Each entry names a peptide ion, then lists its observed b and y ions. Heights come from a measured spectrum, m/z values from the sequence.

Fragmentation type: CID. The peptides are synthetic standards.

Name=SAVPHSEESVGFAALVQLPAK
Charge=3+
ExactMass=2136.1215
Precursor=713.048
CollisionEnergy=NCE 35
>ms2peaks
315.203: 33% y3
384.753: 1% y7++
428.287: 42% y4
455.790: 3% y9++
492.257: 1% b5
512.241: 1% b10++
529.324: 3% y10++
540.751: 3% b11++
556.345: 42% y5
557.835: 4% y11++
607.369: 1% y12++
614.286: 13% b12++
649.804: 20% b13++
650.885: 14% y13++
655.414: 74% y6
685.323: 34% b14++
741.865: 64% b15++
768.498: 31% y7
791.399: 51% b16++
823.443: 2% y16++
837.374: 2% b8
839.535: 26% y8
855.428: 65% b17++
910.572: 9% y9
911.970: 100% b18++
924.406: 1% b9
940.499: 4% y18++
960.497: 3% b19++
996.015: 16% b20++
1023.474: 4% b10
1057.641: 2% y10
1080.496: 2% b11
1114.662: 2% y11
1227.564: 2% b12
1298.601: 1% b13
//

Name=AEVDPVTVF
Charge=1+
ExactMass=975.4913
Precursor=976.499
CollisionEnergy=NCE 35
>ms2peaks
415.182: 1% b4
512.235: 3% b5
562.324: 12% y5
611.304: 11% b6
677.350: 3% y6
712.351: 20% b7
811.420: 100% b8
//

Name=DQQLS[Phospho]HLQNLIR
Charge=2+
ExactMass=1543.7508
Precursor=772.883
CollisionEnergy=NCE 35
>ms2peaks
244.093: 5% b2
288.203: 9% y2
372.151: 61% b3
378.740: 3% y6++
395.150: 12% b6++
401.287: 15% y3
447.269: 3% y7++
451.692: 3% b7++
485.235: 25% b4
515.330: 41% y4
572.743: 10% b9++
587.311: 7% y9++
629.285: 10% b10++
643.389: 26% y5
651.340: 10% y10++
652.234: 5% b5
685.827: 7% b11++
715.369: 100% y11++
756.473: 38% y6
789.293: 1% b6
893.532: 21% y7
902.377: 17% b7
1030.435: 9% b8
1060.530: 20% y8
1144.478: 8% b9
1173.614: 5% y9
1257.562: 2% b10
1301.673: 3% y10
1370.646: 12% b11
//